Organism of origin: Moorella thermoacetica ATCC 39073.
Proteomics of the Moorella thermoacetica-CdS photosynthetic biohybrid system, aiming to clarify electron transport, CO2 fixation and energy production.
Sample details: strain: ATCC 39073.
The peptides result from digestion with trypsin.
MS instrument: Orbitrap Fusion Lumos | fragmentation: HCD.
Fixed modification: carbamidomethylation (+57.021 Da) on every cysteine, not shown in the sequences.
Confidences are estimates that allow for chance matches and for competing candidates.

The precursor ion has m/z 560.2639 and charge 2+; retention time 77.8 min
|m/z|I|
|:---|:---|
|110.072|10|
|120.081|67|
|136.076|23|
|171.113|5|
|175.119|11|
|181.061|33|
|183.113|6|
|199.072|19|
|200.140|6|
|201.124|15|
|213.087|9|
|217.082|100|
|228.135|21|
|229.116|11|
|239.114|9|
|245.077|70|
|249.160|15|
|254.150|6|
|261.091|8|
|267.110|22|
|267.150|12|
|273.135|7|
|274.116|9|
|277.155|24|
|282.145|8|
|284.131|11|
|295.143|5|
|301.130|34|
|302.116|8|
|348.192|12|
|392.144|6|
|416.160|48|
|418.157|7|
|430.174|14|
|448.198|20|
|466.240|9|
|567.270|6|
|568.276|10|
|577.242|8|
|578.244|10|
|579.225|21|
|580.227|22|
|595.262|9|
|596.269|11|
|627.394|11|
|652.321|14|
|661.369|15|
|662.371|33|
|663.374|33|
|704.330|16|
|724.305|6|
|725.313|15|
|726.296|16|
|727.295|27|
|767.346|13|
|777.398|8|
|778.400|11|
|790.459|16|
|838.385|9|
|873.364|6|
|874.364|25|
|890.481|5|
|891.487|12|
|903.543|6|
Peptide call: (-17.03)-QAVADWYQR
Confidence in the match: strong
Alternatives: none in contention
Mods: cyclisation to pyroglutamate on the N-terminus | Elemental formula: C51H70N14O15 | Theoretical neutral mass: 1118.5145 Da | Matched intensity: 9% | Cleavages seen: 5 of 8 | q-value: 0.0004 | Protein match: LL-diaminopimelate aminotransferase (dapL, Q2RK33) | Location: 75-83 | Taxon: Moorella thermoacetica
Annotation:
175.119	y1
466.240	y3
652.321	y4
767.346	y5
838.385	y6
282.145	b3
254.150	a3
136.076	imm(Y)